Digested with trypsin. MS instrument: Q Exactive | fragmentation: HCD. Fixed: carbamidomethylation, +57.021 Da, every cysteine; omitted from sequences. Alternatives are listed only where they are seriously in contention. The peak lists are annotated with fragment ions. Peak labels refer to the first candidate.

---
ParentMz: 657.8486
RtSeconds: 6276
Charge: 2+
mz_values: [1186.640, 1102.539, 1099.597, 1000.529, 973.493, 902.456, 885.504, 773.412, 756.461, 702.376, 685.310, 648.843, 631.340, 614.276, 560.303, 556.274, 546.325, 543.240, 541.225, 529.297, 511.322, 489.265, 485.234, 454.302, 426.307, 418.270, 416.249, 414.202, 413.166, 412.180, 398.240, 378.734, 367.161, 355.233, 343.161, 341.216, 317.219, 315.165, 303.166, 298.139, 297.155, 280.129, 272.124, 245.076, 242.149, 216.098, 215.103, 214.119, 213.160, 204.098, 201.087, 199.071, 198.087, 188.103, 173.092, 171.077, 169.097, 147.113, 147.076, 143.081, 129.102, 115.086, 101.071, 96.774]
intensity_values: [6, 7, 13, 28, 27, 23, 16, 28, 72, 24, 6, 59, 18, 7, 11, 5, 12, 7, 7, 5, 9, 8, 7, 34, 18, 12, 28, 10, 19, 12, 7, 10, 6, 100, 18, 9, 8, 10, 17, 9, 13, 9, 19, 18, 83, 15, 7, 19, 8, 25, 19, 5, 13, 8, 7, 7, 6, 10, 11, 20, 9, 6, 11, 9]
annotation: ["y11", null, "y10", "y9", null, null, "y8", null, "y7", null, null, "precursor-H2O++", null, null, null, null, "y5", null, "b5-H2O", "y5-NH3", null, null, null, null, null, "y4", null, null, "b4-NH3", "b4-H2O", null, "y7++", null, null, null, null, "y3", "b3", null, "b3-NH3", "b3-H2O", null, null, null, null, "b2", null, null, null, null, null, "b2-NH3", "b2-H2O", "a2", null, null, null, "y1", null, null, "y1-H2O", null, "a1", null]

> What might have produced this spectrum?
QSVDEPIQTGLK
P(correct): 0.99
Apparently also in the isolation window: AAAEAEAAAAAEAAK, 2+, precursor 658.33. Ions: b2 143.08, b3 214.12, b4 343.16, b5 414.20, y5 489.27, b6 543.24, y6 560.30, b7 614.28, y7 631.34, b8 685.31, y8 702.38, y9 773.41, y10 902.46, y11 973.49, y12 1102.54